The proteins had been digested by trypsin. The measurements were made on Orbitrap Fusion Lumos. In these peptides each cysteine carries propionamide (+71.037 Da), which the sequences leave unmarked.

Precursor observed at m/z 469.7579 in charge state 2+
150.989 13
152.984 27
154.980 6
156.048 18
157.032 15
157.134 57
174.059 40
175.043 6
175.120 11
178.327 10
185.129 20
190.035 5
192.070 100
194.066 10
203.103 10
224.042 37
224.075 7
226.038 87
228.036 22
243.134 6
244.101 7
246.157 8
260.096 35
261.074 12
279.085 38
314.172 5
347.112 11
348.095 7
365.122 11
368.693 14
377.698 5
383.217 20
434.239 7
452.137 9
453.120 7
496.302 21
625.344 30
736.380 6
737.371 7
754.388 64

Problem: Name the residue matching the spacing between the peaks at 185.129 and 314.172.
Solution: The match is glutamate (E): gap 129.043, residue mass 129.043.

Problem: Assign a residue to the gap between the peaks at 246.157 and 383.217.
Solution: It works out to 137.060, which fits histidine (H) (residue mass 137.059).

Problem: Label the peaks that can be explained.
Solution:
m/z 754.39: y6
m/z 157.13: a2
m/z 625.34: y5
m/z 496.30: y4
m/z 383.22: y3
m/z 185.13: b2
m/z 368.69: y6-H2O++
m/z 175.12: y1
m/z 246.16: y2
m/z 434.24: y7++
m/z 736.38: y6-H2O
m/z 377.70: y6++
m/z 314.17: b3

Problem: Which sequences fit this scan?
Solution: ALEELHAR
Confidence in the match: high
Also possible: none